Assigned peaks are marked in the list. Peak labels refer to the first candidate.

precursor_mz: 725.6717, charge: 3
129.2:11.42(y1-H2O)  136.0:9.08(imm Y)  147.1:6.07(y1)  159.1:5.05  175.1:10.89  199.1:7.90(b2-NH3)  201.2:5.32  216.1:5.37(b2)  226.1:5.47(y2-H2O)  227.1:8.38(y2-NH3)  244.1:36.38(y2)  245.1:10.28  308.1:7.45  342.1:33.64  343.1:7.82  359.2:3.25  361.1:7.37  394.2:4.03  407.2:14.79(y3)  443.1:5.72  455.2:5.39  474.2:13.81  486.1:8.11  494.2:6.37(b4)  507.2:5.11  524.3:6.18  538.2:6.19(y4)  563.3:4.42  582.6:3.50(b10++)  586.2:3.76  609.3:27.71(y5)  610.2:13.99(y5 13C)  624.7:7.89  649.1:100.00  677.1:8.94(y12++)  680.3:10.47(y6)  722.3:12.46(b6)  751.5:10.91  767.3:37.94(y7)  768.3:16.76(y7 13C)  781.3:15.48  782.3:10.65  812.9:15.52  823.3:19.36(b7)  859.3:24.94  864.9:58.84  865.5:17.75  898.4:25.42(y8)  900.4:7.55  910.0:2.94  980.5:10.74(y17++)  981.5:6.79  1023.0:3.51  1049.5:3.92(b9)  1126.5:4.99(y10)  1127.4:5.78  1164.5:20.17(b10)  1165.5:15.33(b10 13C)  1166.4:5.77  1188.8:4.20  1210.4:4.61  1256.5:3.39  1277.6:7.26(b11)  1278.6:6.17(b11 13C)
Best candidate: SKYDDITPEDIMSAAMYPK 99%
Modified residues: none; Matched intensity: 44%; Residues whose order the peaks leave open: S1-K2, Y3-D4, D5-I6, P8-E9

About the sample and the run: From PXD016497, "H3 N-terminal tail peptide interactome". Sample organism: Xenopus laevis. Sample conditions: material: egg extract; extract: biotinylated H3.3 N-terminal tail peptide pull-down, streptavidin beads. The peptides come from proteins digested with trypsin. How were the spectra acquired? On Orbitrap Fusion, using HCD. Fragment tolerance: 0.5 m/z.